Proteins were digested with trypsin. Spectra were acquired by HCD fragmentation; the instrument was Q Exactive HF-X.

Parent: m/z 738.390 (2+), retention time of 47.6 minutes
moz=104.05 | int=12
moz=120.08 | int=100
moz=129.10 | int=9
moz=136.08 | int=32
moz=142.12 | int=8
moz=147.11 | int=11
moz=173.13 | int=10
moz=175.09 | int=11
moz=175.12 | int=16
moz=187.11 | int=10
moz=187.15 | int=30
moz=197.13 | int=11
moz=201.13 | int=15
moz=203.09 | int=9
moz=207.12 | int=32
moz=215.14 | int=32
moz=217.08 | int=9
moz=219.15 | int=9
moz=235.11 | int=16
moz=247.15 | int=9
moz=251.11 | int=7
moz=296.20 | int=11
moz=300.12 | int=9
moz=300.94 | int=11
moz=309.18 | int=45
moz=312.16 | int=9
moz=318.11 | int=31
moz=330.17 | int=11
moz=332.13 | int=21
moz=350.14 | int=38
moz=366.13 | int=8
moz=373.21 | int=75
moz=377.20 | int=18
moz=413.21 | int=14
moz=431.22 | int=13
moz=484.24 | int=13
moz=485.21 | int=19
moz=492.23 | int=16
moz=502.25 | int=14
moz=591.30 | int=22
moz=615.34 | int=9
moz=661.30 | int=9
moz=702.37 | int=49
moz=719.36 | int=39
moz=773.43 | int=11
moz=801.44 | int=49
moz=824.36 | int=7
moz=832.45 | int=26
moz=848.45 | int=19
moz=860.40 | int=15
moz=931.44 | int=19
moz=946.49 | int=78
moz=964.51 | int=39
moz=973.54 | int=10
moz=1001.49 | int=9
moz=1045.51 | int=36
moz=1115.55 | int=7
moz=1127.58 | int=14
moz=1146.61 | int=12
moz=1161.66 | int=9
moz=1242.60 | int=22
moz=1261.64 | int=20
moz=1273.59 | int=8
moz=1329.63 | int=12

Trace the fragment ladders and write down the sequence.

Converting the precursor at m/z 738.390 (2+) to neutral mass gives 1474.765 Da.

Reading the y ions from the C-terminus, with water plus a proton (19.018) as the start:
y1 175.12: +156.10 = R
y3 377.20: +202.08 = a gap that could be A + M, or C + V, or T + T
y4 492.23: +115.03 = D
y5 591.30: +99.07 = V
y6 719.36: +128.06 = Q
y7 832.45: +113.09 = L/I
y8 946.49: +114.04 = N
y10 1146.61: +200.12 = a gap that could be L/I + S, or T + V
y11 1261.64: +115.03 = D
From the final y ion to the full peptide (MH+): 214.13 = a gap that could be L/I + T

b ions, from the N-terminus, starting at a proton (1.007):
b2 215.14: +214.13 = a gap that could be L/I + T
b3 330.17: +115.03 = D
b4 431.22: +101.05 = T

From b 431.22, y 946.49 and the neutral mass: 99.07 = V

What the steps support is [gap 214.13]DTVNLQVD[gap 202.08]R; they leave the rest open. Each L may be isoleucine.

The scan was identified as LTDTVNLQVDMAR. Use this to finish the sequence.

214.13: LT, 214.132 by calculation
202.08: MA, 202.078 by calculation
Its calculated mass is 1474.745 Da, and the precursor gives 1474.765.

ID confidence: confident, 99%
What each peak is:
175.12: y1
377.20: y3
492.23: y4
591.30: y5
719.36: y6
832.45: y7
946.49: y8
1146.61: y10
1261.64: y11
215.14: b2
330.17: b3
431.22: b4
197.13: b2-H2O
312.16: b3-H2O
413.21: b4-H2O
187.15: a2
318.11: int(DMA)
104.05: imm M